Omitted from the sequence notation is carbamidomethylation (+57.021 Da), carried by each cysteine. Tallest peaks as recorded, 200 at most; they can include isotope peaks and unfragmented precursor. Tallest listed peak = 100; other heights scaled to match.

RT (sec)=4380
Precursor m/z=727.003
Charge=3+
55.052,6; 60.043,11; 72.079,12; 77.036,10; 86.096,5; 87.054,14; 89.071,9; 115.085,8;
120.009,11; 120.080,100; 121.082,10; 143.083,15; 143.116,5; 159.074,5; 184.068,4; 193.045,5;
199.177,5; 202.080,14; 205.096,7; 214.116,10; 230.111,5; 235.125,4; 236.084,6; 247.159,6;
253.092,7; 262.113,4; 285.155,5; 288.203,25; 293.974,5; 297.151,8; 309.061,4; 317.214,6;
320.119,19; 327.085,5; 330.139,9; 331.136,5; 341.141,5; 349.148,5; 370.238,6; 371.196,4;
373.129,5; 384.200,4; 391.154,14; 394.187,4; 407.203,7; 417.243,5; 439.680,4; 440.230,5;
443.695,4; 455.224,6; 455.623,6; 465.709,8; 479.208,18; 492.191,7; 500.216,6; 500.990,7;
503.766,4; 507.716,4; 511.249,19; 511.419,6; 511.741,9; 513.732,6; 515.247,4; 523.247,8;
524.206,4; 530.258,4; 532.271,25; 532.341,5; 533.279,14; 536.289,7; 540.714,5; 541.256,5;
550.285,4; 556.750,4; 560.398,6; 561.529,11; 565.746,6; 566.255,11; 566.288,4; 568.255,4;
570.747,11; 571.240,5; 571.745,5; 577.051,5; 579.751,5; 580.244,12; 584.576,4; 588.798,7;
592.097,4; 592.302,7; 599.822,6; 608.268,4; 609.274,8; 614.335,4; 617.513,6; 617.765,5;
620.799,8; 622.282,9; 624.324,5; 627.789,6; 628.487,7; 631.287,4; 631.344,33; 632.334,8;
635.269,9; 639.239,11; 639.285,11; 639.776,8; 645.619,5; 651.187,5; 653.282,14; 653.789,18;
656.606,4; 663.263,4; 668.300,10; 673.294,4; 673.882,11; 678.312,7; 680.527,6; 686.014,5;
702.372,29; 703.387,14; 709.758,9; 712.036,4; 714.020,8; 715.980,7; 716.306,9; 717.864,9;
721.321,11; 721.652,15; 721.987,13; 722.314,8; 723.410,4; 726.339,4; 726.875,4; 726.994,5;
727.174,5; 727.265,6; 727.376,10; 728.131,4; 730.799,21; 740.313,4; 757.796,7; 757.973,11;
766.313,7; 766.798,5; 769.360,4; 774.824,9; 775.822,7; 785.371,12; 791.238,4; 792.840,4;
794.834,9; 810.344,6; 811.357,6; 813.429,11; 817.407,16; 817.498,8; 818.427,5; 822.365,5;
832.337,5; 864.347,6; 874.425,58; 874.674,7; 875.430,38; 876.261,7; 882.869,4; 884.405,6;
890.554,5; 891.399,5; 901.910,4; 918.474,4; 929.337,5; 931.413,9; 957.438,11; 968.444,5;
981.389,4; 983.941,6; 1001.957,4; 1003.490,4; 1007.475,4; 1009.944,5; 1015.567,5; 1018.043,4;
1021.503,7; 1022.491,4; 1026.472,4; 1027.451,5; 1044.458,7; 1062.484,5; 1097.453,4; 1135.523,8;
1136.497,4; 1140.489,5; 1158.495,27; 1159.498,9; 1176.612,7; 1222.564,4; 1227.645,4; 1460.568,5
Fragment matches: 288.203 y2 +IR, 417.243 y3 +E, 532.271 y4 +D, 631.344 y5 +V, 702.372 y6 +A, 817.407 y7 +D, 874.425 y8 +G, 1021.503 y9 +F, 511.249 y9++, 1135.523 y10 +N, 1222.564 y11 +S, 891.399 y15++, 143.083 b2 +AA, 214.116 b3 +A, 285.155 b4 +A, 810.344 b8, 957.438 b9 +F, 479.208 b9++, 1044.458 b10 +S, 1158.495 b11 +N, 579.751 b11++, 653.282 b12++ +F, 774.824 b15++ +GDA, 515.247 y4-NH3, 1003.490 y9-H2O, 882.869 y15-NH3++, 1009.944 y18-H2O++, 513.732 b10-H2O++, 1140.489 b11-H2O, 570.747 b11-H2O++, 571.240 b11-NH3++, 673.294 b13-NH3++, 1460.568 b14-NH3, 730.799 b14-NH3++, 766.313 b15-NH3++, 115.085 a2, 721.321 precursor-NH3+++, 726.994 precursor+++, 202.080 int SN, 205.096 int FG, 253.092 int HD, 331.136 int FSN-H2O, 349.148 int FSN, 60.043 imm(S), 72.079 imm(V), 86.096 imm(L/I), 87.054 imm(N), 120.080 imm(F), 121.082 imm(F) isotope, 533.279 y4 isotope, 571.745 b11-NH3++ isotope, 653.789 b12++ isotope, 721.652 precursor-NH3+++ isotope, 721.987 precursor-NH3+++ 2nd isotope, 875.430 y8 isotope, 1159.498 b11 isotope
Putative peptide: AAAALHDCFSNFGDAVDEIR, probability 99%
PTMs: only the fixed ones | Chemical formula: C93H139N27O32S | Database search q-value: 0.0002 | Source protein: 21 kDa protein (L484_011998, W9RGV6) | Residues: 111-130 | Observed mass: 2177.987 Da

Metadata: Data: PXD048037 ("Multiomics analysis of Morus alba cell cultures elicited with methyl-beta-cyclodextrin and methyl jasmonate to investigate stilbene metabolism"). The sample was prepared from Morus alba. Conditions of this sample: material: suspension culture cells; extract: total protein, phenol extraction, tryptic digest. Protease: trypsin. Fragment spectra were generated by CID and measured on 6550 iFunnel Q-TOF LC/MS.